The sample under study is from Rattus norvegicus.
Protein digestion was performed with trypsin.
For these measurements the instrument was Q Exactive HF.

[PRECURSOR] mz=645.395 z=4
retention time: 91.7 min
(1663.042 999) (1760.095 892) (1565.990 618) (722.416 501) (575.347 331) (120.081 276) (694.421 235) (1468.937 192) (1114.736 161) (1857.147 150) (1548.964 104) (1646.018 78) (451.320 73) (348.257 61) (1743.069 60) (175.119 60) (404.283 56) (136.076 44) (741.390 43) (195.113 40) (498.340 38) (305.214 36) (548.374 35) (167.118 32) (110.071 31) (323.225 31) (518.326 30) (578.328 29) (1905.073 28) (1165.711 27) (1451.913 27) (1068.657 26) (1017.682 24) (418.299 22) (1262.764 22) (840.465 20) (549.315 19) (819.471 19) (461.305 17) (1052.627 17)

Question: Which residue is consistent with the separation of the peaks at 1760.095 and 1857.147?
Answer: The gap amounts to 97.052; the matching residue is proline (P) at residue mass 97.053.

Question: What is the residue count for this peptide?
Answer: Residue count: 22.

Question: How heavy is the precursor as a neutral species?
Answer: 2577.551 Da = 4 × (m/z − 1.00728).

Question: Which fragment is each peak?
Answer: 175.12: y1, 498.34: y4, 1017.68: y9, 1114.74: y10, 1468.94: y13, 1565.99: y14, 1663.04: y15, 1760.10: y16, 1857.15: y17, 404.28: b1, 461.31: b2, 518.33: b3, 575.35: b4, 722.42: b5, 819.47: b6, 1451.91: y13-NH3, 1548.96: y14-NH3, 1646.02: y15-NH3, 1743.07: y16-NH3, 694.42: a5, 167.12: int(PP-CO), 195.11: int(PP), 549.32: int(PPPTR), 120.08: Imm-F, 305.21: intact tag

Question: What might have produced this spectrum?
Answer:
1. (tmtpro)-VGGGFPPPPPTRPPPVLLPLLR (0.99)

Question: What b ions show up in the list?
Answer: b1, b2, b3, b4, b5 and b6.

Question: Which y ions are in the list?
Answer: y1, y4, y9, y10, y13, y14, y15, y16 and y17.